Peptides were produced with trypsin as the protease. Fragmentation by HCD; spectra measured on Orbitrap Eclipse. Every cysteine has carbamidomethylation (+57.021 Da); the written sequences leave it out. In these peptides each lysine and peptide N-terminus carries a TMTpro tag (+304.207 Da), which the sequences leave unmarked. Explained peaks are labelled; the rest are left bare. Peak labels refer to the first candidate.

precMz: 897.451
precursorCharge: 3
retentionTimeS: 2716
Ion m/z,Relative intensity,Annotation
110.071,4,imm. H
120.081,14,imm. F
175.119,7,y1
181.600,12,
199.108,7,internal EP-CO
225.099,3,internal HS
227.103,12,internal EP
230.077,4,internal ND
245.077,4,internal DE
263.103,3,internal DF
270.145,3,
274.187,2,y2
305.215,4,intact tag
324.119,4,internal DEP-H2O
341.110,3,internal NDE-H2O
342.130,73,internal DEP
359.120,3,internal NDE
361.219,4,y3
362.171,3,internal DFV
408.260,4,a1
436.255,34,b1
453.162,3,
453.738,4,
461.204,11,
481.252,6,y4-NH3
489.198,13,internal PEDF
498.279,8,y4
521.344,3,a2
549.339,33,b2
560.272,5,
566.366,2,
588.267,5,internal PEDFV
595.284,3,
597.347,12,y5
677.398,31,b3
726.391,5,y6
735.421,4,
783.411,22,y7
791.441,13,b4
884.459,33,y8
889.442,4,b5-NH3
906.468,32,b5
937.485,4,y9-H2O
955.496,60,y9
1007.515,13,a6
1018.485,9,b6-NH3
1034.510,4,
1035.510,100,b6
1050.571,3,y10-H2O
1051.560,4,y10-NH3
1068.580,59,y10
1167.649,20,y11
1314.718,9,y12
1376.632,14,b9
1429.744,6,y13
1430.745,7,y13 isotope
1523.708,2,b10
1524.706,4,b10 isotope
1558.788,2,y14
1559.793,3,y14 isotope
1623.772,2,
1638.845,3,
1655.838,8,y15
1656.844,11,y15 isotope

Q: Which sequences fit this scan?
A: MLQNDEPEDFVIATGEVHSVR
Match confidence: 99%